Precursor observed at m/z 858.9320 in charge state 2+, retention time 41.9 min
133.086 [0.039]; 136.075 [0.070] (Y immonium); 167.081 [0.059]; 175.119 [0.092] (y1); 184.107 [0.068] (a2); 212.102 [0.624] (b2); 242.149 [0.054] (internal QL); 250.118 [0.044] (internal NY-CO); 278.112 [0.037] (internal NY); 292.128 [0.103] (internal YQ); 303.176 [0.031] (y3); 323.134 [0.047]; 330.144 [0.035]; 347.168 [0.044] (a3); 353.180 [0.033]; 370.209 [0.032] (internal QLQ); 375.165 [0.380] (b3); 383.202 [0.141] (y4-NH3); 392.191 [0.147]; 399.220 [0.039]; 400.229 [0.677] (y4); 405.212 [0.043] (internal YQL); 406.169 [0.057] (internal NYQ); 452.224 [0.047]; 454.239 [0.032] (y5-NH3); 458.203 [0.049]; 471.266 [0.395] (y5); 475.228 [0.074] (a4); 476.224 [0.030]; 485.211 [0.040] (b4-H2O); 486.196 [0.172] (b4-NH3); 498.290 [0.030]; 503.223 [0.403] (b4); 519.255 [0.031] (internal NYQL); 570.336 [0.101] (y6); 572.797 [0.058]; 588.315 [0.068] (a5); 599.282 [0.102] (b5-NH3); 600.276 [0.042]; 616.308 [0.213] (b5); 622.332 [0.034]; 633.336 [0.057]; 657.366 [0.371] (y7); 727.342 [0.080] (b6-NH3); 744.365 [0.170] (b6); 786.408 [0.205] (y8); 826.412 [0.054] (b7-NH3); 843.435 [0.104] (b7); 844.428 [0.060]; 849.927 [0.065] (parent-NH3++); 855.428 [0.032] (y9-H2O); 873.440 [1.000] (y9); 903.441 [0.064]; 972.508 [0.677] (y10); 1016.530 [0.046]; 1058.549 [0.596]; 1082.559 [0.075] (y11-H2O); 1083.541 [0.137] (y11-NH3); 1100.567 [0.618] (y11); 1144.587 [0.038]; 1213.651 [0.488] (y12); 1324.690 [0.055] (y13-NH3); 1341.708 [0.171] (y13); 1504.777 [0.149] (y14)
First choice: PNYQLQVSESVAPGAR selected as M+1 - fairly high
Mods: none
Elemental formula: C74H118N22O25
Theoretical neutral mass: 1714.8638 Da
Matched intensity: 85%
Bond coverage: 13 of 15
Source protein: Protocadherin alpha-C2 (PCDHAC2, Q9Y5I4)
Organism: Homo sapiens
Precursor neutral mass: 1715.849 Da (M+1 peak)
Order not shown by the fragments: P1-N2, G14-A15

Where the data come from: Sample species: Homo sapiens. The digestion used trypsin. MS2 fragmentation method: HCD.